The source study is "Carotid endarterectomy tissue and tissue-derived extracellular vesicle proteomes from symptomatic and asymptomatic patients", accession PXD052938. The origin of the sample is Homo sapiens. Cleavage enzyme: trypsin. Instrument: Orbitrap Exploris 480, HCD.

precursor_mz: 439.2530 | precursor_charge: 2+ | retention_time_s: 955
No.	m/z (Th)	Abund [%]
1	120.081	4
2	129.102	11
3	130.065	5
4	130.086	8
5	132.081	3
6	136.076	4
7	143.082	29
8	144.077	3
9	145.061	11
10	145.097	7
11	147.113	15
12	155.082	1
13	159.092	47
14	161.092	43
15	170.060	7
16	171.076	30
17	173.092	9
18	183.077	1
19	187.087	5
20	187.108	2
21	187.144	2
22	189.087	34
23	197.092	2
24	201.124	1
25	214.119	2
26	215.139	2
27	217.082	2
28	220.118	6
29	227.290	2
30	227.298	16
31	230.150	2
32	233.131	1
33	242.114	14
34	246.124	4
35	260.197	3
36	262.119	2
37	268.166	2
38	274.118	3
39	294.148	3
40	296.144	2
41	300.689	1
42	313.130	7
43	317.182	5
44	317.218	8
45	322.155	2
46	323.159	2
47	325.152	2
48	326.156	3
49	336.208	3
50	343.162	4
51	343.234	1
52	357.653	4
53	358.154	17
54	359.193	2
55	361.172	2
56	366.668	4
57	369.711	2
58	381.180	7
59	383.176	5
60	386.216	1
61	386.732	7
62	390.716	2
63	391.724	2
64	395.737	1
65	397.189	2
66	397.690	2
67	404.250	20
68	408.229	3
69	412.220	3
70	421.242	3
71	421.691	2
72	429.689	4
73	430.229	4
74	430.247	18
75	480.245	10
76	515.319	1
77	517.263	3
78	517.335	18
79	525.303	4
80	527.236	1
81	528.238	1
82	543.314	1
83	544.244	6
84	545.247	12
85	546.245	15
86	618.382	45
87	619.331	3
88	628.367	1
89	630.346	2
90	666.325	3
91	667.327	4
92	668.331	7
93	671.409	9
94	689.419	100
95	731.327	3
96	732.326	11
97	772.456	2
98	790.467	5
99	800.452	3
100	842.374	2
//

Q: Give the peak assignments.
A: 147.113 y1; 260.197 y2; 317.218 y3; 404.250 y4; 517.335 y5; 618.382 y6; 689.419 y7; 790.467 y8; 395.737 y8++; 189.087 b2; 361.172 b4; 129.102 y1-H2O; 130.086 y1-NH3; 300.689 y6-H2O++; 671.409 y7-H2O; 336.208 y7-H2O++; 772.456 y8-H2O; 386.732 y8-H2O++; 171.076 b2-H2O; 242.114 b3-H2O; 343.162 b4-H2O; 161.092 a2; 430.247 p-H2O++; 145.061 SG internal; 145.097 TA-CO internal; 155.082 TA-H2O internal; 173.092 TA internal; 187.144 TI-CO internal; 201.124 IS internal; 215.139 TI internal; 359.193 TISG internal

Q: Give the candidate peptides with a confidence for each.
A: {"STATISGLK": "99%"}

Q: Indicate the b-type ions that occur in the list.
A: b2 and b4.

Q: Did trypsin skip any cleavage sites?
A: There are none.